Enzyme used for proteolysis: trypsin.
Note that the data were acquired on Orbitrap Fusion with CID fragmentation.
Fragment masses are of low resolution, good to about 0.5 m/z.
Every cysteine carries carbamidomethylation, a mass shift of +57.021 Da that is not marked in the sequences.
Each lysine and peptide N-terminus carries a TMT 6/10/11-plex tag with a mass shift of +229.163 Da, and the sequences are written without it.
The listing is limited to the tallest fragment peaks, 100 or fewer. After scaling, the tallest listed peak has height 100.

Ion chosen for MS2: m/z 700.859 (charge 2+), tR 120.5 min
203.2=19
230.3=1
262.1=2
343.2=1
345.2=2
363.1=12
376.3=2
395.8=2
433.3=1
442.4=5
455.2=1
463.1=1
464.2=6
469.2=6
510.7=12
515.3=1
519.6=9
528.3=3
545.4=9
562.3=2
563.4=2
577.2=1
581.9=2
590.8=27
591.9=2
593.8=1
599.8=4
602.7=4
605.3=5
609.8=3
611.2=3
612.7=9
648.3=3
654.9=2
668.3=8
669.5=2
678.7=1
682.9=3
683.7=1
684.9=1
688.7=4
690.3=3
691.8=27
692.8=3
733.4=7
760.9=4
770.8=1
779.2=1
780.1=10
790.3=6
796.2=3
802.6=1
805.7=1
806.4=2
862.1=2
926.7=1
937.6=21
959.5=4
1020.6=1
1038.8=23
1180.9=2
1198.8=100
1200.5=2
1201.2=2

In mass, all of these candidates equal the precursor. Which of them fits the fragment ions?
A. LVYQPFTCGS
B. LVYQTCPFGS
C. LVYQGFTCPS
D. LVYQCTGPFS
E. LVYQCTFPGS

C fits best. For the b and y ions, the match counts are 7 for A, 7 for B, 15 for C, 7 for D and 7 for E.

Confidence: 0.99
What each peak is:
m/z 1198.8: b(8)+
m/z 691.8: parent-H2O++
m/z 1038.8: b(7)+
m/z 937.6: b(6)+
m/z 203.2: y(2)+
m/z 363.1: y(3)+
m/z 668.3: y(6)+
m/z 733.4: b(4)+
m/z 464.2: y(4)+
m/z 790.3: b(5)+
m/z 605.3: b(3)+
m/z 442.4: b(2)+
m/z 959.5: y(8)+
m/z 611.2: y(5)+
m/z 669.5: y(6)+ 13C